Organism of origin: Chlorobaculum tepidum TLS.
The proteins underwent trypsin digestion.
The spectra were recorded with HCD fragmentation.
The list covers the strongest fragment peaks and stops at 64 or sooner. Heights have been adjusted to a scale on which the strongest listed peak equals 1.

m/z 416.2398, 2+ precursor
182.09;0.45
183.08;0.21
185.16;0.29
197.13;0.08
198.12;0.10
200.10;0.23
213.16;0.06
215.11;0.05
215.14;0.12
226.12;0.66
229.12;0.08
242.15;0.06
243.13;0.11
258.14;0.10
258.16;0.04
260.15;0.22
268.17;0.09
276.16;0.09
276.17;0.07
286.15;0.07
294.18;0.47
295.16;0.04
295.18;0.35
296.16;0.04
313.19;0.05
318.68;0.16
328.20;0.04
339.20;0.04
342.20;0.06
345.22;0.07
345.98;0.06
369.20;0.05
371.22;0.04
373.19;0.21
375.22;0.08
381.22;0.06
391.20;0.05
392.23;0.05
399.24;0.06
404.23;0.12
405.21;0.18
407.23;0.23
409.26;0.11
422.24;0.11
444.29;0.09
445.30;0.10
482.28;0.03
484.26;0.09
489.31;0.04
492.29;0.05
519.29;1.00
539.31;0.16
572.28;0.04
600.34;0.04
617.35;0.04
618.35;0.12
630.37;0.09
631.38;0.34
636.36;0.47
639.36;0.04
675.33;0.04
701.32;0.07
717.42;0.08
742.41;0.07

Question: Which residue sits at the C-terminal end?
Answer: It is lysine (K).

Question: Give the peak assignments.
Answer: 182.09 [b2-18], 183.08 [b2-17], 198.12 [int(PQ-28)], 200.10 [b2], 226.12 [int(PQ)], 260.15 [y4(2+)], 276.17 [y2-18], 294.18 [y2], 295.18 [b3-18], 296.16 [b3-17], 313.19 [b3], 339.20 [int(IPQ)], 373.19 [int(PQF)], 392.23 [b4-18], 404.23 [y3-18], 405.21 [y3-17], 407.23 [precursor-18(2+)], 422.24 [y3], 519.29 [y4]

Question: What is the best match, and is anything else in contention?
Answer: QAIPQFK (confidence 0.95)